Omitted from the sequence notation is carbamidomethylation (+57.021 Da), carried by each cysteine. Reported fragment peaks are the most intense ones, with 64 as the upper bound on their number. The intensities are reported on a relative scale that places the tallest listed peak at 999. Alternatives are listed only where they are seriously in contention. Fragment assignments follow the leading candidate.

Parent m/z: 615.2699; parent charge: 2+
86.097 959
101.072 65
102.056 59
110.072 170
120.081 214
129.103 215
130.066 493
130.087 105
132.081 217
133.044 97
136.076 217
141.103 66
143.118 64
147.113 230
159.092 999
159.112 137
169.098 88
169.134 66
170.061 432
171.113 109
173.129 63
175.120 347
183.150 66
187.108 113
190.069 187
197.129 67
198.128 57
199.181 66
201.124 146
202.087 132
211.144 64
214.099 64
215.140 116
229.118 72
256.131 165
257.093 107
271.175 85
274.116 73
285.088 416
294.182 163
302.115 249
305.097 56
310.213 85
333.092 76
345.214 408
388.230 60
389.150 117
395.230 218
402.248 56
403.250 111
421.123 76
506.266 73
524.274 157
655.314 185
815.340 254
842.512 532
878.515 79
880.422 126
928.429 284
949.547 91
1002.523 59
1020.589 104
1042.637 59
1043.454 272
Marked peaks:
ion	m/z
y1	147.11
y2	294.18
y3	395.23
y4	524.27
y5	655.31
y6	815.34
y7	928.43
y8	1043.45
b2	302.12
y1-H2O	129.10
y1-NH3	130.09
y4-H2O	506.27
a2	274.12
int. DLC	389.15
int. CME	421.12
imm L/I	86.10
imm E	102.06
imm F	120.08
imm C(cam)	133.04
imm W	159.09
Top candidate: WDLCMETFK - 99%
Error: -0.3 ppm | Matched intensity: 44% | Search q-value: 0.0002

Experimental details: Derived from Streptomyces rimosus subsp. rimosus. Conditions of this sample: material: cells. enzyme=trypsin. Instrument used: Q Exactive HF. Note that fragments of known charge are reported as if singly charged.